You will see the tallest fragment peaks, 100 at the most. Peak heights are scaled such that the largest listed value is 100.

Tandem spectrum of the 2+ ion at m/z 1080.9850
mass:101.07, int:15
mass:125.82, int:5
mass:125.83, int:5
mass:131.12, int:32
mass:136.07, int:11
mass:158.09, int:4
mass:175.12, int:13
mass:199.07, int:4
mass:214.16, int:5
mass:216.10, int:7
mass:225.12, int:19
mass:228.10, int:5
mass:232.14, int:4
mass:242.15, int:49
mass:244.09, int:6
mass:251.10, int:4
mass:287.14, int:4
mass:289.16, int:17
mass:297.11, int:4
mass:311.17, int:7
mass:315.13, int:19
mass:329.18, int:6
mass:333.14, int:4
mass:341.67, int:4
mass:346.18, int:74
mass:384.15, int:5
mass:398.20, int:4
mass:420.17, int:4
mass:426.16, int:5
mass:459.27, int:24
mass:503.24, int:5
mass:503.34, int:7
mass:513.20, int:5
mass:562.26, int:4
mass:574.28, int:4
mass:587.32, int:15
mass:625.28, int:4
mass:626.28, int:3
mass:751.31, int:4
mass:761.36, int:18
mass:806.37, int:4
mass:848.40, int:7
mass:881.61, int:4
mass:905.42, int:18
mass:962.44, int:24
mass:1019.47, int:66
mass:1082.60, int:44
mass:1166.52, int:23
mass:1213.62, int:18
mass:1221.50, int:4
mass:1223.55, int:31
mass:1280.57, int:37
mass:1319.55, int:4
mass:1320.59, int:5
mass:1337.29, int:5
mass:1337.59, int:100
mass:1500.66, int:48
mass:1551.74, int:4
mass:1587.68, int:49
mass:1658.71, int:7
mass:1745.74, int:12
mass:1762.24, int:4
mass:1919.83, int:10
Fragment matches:
175.12 y1
232.14 y2
289.16 y3
346.18 y4
459.27 y5
587.32 y6
761.36 y7
848.40 y8
905.42 y9
962.44 y10
1019.47 y11
1166.52 y12
1223.55 y13
1280.57 y14
1337.59 y15
1500.66 y16
1587.68 y17
1658.71 y18
1745.74 y19
1919.83 y21
242.15 b2
329.18 b3
503.24 b5
574.28 b6
158.09 y1-NH3
225.12 b2-NH3
311.17 b3-H2O
398.20 b4-H2O
806.37 b8-H2O
214.16 a2
216.10 QS internal
251.10 SY internal
101.07 immonium Q
136.07 immonium Y
Peptide call: LQSSSASYGGGFGGGSC[+71.0371]QLGGGR
Assignment confidence: 90%
Modified residues: propionamide on C17
Chemical formula: C88H137N29O33S
Theoretical neutral mass: 2159.9654 Da
Precursor error: -4.6 ppm
Matched intensity: 77%
Cleavages seen: 21 of 22
Protein match: Keratin, type I cytoskeletal 13 (KRT13, P13646)
Position in protein: 5-27
Residues the ladder does not order: L1-Q2

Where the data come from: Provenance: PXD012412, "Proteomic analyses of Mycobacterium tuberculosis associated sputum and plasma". The study covers Mycobacterium tuberculosis and Homo sapiens. Sample details: extract: FASP tryptic digest. Digestion of the proteins employed trypsin. Instrument: Q Exactive (fragmentation by HCD).